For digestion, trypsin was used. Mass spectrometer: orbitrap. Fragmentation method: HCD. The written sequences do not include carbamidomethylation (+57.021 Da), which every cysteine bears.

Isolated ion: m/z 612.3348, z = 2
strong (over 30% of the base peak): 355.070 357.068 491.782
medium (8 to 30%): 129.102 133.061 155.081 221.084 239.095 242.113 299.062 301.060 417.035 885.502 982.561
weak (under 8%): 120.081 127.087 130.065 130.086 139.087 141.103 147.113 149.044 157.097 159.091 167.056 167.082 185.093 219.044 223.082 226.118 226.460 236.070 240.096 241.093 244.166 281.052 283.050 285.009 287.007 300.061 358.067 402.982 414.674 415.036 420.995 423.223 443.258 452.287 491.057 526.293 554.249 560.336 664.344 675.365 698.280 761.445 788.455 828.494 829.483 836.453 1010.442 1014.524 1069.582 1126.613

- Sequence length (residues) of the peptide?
  The peptide has 12 residues.

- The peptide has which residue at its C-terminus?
  Lysine, written K.

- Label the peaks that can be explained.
  491.782 [y9^2] | 885.502 [y8] | 982.561 [y9] | 242.113 [b3] | 129.102 [y1-18] | 155.081 [b2] | 526.293 [y10-18^2] | 147.113 [y1] | 1126.613 [y11] | 443.258 [y8^2] | 675.365 [y6] | 1069.582 [y10] | 560.336 [y5] | 423.223 [internal-PPLD] | 788.455 [y7] | 127.087 [a2] | 130.086 [y1-17]

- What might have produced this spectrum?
  PGSPPLDLSNVK
Match probability: 99%

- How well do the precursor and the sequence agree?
  Using the theoretical m/z of 612.3352, one obtains an error of -0.6 ppm.

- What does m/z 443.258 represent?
  At m/z 443.258: y8^2, corresponding to the last 8 residues (PLDLSNVK), charge 2+.

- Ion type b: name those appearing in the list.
  b2 and b3.